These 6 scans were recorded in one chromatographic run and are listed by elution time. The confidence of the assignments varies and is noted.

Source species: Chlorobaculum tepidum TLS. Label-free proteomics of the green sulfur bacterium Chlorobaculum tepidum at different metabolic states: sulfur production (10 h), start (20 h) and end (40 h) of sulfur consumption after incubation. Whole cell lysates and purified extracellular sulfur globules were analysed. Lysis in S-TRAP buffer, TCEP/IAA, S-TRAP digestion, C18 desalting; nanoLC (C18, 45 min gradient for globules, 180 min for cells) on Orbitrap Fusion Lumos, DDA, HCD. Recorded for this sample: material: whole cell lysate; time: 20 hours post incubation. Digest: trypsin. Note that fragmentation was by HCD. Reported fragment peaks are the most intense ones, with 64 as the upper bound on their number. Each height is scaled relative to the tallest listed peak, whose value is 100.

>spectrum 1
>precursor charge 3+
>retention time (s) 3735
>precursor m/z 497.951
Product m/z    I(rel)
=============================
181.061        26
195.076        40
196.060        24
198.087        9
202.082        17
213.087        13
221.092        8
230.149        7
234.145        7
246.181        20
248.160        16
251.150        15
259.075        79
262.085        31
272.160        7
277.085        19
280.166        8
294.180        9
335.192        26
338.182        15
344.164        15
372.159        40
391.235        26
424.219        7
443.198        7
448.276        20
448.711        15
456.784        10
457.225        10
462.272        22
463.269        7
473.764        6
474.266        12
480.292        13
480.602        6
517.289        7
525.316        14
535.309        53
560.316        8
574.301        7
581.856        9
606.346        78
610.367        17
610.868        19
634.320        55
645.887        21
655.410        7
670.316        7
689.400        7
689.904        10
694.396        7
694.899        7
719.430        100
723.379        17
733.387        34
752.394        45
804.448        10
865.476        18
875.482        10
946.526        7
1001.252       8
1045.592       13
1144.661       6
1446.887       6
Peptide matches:
#1 NSAGLHTRPAAAVVK [good]
Chemical formula: C64H110N22O19 | Bonds covered: 9 of 14 | Taxon: Chlorobaculum tepidum | Order not fixed by the main ion series: T7-R8, P9-A12, V14-K15
What each peak is: b2 at 202.082, y2 at 246.181, y9-NH3++ at 448.276, y9++ at 456.784, y10++ at 525.316, b12++ at 574.301, y11++ at 581.856, y12++ at 610.367, y12++ isotope at 610.868, y13++ at 645.887, y7 at 655.410, y14++ at 689.400, y14++ isotope at 689.904
Probably co-isolated: EM[+15.9949]LASLSTK (2+, m/z 498.26): y2 at 248.160, b2 at 277.085, y3 at 335.192, y5 at 535.309, y6 at 606.346, y7 at 719.430

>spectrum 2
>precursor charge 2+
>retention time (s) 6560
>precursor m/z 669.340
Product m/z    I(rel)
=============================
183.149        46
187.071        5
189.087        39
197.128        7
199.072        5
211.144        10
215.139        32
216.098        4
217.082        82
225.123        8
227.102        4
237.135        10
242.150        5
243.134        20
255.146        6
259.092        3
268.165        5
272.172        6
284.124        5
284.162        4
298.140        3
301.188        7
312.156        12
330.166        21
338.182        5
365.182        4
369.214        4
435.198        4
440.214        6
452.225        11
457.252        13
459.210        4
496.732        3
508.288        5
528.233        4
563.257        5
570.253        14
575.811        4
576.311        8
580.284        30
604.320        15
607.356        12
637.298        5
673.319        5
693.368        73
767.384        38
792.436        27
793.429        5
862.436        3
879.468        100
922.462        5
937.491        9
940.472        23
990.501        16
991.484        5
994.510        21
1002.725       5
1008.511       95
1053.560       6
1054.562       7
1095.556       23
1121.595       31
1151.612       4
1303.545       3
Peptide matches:
#1 SEIESVLQNYR [firm]
Chemical formula: C57H92N16O21 | Bonds covered: 8 of 10 | Taxon: Chlorobaculum tepidum | Order not fixed by the main ion series: S1-E2, Y10-R11
What each peak is: a2 at 189.087, b2-H2O at 199.072, b2 at 217.082, internal LQ at 242.150, b3-H2O at 312.156, b3 at 330.166, y2 at 338.182, y3-NH3 at 435.198, y3 at 452.225, b4 at 459.210, b5-H2O at 528.233, y4-NH3 at 563.257, y4 at 580.284, y5 at 693.368, y6 at 792.436, y7-NH3 at 862.436, y7 at 879.468, y8-H2O at 990.501, y8-NH3 at 991.484, y8 at 1008.511, y9 at 1121.595
Probably co-isolated: ELTGGIYFGQPR (2+, m/z 669.35): b2 at 243.134, y2 at 272.172, y4 at 457.252, y5 at 604.320, y6 at 767.384, y8 at 937.491, y9 at 994.510, y10 at 1095.556

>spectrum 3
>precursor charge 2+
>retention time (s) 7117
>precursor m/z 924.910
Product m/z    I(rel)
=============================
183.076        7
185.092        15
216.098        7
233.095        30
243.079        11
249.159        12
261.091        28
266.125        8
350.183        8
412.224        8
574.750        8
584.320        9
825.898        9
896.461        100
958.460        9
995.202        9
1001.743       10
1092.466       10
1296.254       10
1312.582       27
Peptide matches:
#1 EMLYGDEDPSQVYFR [good]
Chemical formula: C82H117N19O28S | Bonds covered: 4 of 14 | Taxon: Chlorobaculum tepidum | Order not fixed by the main ion series: E1-M2, L3-Y4, G5-D8, P9-Q11, V12-R15
What each peak is: internal PS at 185.092, internal SQ at 216.098, a2 at 233.095, b2-H2O at 243.079, b2 at 261.091, y4 at 584.320, y7 at 896.461, y11 at 1312.582

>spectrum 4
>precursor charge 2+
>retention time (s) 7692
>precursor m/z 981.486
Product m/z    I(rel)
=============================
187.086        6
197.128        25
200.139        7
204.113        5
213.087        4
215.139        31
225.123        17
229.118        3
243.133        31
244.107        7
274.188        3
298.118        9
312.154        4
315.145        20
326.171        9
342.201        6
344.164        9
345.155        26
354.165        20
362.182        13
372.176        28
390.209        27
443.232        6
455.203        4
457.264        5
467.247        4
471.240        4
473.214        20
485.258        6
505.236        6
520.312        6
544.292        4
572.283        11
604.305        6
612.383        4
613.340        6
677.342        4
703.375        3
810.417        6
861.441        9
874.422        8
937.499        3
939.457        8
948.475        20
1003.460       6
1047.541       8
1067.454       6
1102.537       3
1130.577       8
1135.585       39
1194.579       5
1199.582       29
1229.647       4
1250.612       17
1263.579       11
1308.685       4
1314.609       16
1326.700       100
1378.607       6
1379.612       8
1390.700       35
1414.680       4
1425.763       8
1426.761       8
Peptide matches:
#1 TGWQVPVM[+15.9949]VSGTVVDASGR [good]
Chemical formula: C84H136N24O28S | Bonds covered: 11 of 18 | Taxon: Chlorobaculum tepidum | Order not fixed by the main ion series: T1-W3, P6-V7, G11-T12, A16-R19
What each peak is: internal PVM[+15.9949] at 344.164, b3 at 345.155, y4 at 390.209, internal VPVM[+15.9949] at 443.232, b4-H2O at 455.203, b4 at 473.214, y5 at 505.236, a5 at 544.292, b5 at 572.283, y6 at 604.305, y7 at 703.375, y9 at 861.441, y10 at 948.475, y11 at 1047.541, y12-CH4SO at 1130.577, y12 at 1194.579, y13-CH4SO at 1229.647, y14-CH4SO at 1326.700, y14 at 1390.700, y15-CH4SO at 1425.763, y15-CH4SO isotope at 1426.761
Probably co-isolated: EIELVDPVENM[+15.9949]GAQM[+15.9949]VR (2+, m/z 981.47): b2 at 243.133, y2 at 274.188, b3 at 372.176, b4 at 485.258, y6 at 677.342, y9 at 1067.454, y11 at 1263.579, y12 at 1378.607

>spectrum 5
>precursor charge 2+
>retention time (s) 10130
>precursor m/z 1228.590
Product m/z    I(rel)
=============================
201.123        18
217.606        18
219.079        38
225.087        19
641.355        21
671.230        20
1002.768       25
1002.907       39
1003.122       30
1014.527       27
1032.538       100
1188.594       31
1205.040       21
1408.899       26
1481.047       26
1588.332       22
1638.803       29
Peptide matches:
#1 M[+15.9949]ASIDGQVFGSDSLPQLSEMLSK [tentative]
What each peak is: b2 at 219.079, y9-H2O at 1014.527, y9 at 1032.538, y15 at 1638.803

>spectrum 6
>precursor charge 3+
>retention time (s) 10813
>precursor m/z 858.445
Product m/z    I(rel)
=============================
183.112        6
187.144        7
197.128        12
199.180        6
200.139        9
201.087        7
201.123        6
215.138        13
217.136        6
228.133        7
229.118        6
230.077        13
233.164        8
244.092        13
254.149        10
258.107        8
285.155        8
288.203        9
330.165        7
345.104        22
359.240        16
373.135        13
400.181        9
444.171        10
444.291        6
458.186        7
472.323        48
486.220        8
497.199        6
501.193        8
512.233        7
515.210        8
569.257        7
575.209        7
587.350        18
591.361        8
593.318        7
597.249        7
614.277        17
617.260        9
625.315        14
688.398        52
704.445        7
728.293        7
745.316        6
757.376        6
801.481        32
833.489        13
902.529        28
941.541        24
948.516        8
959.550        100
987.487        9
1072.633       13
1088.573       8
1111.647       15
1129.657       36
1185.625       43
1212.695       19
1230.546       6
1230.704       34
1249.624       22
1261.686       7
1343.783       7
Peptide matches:
#1 GINDDVMIDGAEITGLGTLTDIAIR [firm]
Chemical formula: C109H185N29O40S | Bonds covered: 17 of 24 | Taxon: Chlorobaculum tepidum | Order not fixed by the main ion series: G1-N3, I8-E12, I24-R25
What each peak is: internal IT-CO at 187.144, internal IT-H2O at 197.128, internal IN-CO at 200.139, internal AE at 201.087, internal ID-CO at 201.123, internal IT at 215.138, internal IN at 228.133, internal ID at 229.118, internal ND at 230.077, internal DGA at 244.092, internal GAE at 258.107, b3 at 285.155, y2 at 288.203, internal LTD at 330.165, internal NDD at 345.104, y3 at 359.240, internal DGAE at 373.135, b4 at 400.181, internal NDDV at 444.171, internal INDD at 458.186, y4 at 472.323, b5-H2O at 497.199, b5 at 515.210, y5 at 587.350, b6-NH3 at 597.249, b6 at 614.277, y6 at 688.398, b7-NH3 at 728.293, b7 at 745.316, y7 at 801.481, y8 at 902.529, y9-H2O at 941.541, y9 at 959.550, y10 at 1072.633, y11-H2O at 1111.647, y11 at 1129.657, y12-H2O at 1212.695, y12 at 1230.704, y13 at 1343.783
Probably co-isolated: GLDGVQAEELSILPGM[+15.9949]DEIFGLVR (3+, m/z 858.77): y4 at 444.291, y5 at 591.361, y6 at 704.445, y7 at 833.489, y8 at 948.516, y11 at 1249.624